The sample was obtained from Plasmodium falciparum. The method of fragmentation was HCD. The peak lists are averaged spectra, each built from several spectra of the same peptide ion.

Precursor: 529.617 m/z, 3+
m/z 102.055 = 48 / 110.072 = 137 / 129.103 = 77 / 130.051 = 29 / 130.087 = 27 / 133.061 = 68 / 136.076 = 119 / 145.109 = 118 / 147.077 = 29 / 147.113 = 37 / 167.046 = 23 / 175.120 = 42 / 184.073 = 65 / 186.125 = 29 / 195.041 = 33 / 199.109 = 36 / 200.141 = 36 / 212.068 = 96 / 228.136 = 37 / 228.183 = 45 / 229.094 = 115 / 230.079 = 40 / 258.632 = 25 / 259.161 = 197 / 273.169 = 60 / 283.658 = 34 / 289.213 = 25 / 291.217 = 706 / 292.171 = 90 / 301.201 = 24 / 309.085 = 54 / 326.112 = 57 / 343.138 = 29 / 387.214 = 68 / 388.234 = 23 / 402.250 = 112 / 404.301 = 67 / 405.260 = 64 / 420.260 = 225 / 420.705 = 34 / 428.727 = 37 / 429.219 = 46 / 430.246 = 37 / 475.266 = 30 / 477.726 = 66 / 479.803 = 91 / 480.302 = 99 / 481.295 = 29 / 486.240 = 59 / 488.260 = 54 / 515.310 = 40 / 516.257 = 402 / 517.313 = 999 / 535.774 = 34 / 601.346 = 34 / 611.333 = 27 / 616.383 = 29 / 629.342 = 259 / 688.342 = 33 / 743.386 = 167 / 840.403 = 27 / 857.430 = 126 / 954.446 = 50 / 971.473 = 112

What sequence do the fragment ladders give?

The precursor ion at m/z 529.617 carries charge 3+, so its neutral mass is 1585.829 Da.

With water plus a proton (19.018) as the starting point, the y ladder from the C-terminus reads:
y1 291.217: +272.199 = K(+144.10)
y2 420.260: +129.043 = E
y3 517.313: +97.053 = P
y4 616.383: +99.070 = V
Mass difference, last y ion to MH+: 970.45 = an unassigned stretch

b ions in order from the N-terminus, measured from a proton (1.007):
b1 273.169: +272.162 = Q with the terminal +144.10
b2 387.214: +114.045 = N
b3 516.257: +129.043 = E
b4 629.342: +113.085 = L/I
b5 743.386: +114.044 = N
b6 857.430: +114.044 = N
b7 971.473: +114.043 = N

The spectrum matches [+144.1021]-QNEINNNVPEK[+144.1021], whose calculated mass is 1585.830 Da. Caveat: nothing in these steps tells L from I.

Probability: 99%
Fragment matches: {"102.055": "Imm-E", "145.109": "whole tag", "200.141": "int(IN-28)", "228.136": "int(IN)", "229.094": "int(NN)", "259.161": "y3^2", "273.169": "b1", "291.217": "y1", "343.138": "int(NNN)", "387.214": "b2", "402.250": "y2-18", "420.260": "y2", "488.260": "a3", "516.257": "b3", "517.313": "y3", "601.346": "a4", "611.333": "b4-18", "616.383": "y4", "629.342": "b4", "743.386": "b5", "840.403": "b6-17", "857.430": "b6", "954.446": "b7-17", "971.473": "b7"}